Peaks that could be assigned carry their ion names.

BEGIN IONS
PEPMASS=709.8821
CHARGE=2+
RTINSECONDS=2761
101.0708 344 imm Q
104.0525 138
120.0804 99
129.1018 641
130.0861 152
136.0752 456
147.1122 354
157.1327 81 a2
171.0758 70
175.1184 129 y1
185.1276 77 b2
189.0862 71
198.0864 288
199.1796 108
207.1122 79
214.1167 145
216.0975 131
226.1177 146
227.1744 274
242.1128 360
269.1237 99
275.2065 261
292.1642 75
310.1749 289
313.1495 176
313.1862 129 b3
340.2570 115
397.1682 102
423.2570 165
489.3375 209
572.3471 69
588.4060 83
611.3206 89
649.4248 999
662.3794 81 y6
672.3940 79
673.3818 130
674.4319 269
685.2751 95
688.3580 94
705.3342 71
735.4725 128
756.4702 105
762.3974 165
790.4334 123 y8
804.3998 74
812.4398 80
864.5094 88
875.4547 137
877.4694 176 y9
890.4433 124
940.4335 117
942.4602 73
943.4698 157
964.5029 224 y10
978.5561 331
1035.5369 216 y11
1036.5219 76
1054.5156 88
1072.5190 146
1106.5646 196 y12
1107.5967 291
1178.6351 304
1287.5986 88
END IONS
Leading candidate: ALQAASSGASISLSR
Confidence in the match: 0.90
Lower-ranked matches: none found
Modified residues: none
Chemical formula: C58H103N19O22
Bond coverage: 8 of 14
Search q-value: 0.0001
Source protein: Flagellar basal body rod protein FlgB (VC_2200, Q9KQ07)
Location: 48-62
Taxon: Vibrio cholerae
Neutral mass: 1417.750 Da
Residues the ladder does not order: A1-L2, G8-A9, S10-S14

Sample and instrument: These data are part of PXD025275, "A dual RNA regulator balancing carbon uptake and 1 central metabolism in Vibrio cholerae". Taxon: Vibrio cholerae O1 biovar El Tor str. N16961. The enzyme used for digestion was trypsin. For these measurements the instrument was Q Exactive Plus and fragmentation was done by HCD.